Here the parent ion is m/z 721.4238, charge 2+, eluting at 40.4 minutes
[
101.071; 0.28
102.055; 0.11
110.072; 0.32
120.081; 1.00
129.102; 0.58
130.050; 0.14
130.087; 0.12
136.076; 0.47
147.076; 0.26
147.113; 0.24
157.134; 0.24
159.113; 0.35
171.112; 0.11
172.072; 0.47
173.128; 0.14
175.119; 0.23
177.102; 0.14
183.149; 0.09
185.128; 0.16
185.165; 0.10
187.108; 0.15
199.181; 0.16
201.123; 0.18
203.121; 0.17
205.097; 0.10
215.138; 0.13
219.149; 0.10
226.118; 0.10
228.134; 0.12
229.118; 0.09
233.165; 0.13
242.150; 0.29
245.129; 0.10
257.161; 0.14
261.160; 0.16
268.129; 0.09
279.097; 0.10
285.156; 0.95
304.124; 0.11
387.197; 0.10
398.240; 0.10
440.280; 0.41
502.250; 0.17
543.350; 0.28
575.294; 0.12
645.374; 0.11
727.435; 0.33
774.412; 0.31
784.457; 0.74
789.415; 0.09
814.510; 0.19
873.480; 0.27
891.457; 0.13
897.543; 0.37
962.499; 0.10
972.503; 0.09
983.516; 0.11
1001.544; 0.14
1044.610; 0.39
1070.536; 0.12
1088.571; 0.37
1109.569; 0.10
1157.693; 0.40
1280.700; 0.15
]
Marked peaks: 120.081 = Imm-F, 129.102 = y1-H2O, 130.087 = y1-NH3, 147.113 = y1, 172.072 = b2, 257.161 = a3, 268.129 = b3-NH3, 285.156 = b3, 398.240 = b4, 543.350 = y5, 727.435 = y7, 784.457 = y8, 897.543 = y9, 1044.610 = y10, 1157.693 = y11
Top hit: NGIIFIGPSPSIVK
Confidence: 0.99
Modified residues: none
Formula: C68H112N16O18
Theoretical neutral mass: 1440.8341 Da
Intensity explained: 42%
Neutral mass: 1440.833 Da
Order not shown by the fragments: N1-G2, P8-S9, P10-V13

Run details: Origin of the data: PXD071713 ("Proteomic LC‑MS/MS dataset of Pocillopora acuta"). The analysed material came from Pocillopora acuta. Recorded for this sample: material: whole larvae (pool of 10); time: stage 4 settler. For digestion, trypsin was used. For these measurements the instrument was Q Exactive HF and fragmentation was done by HCD.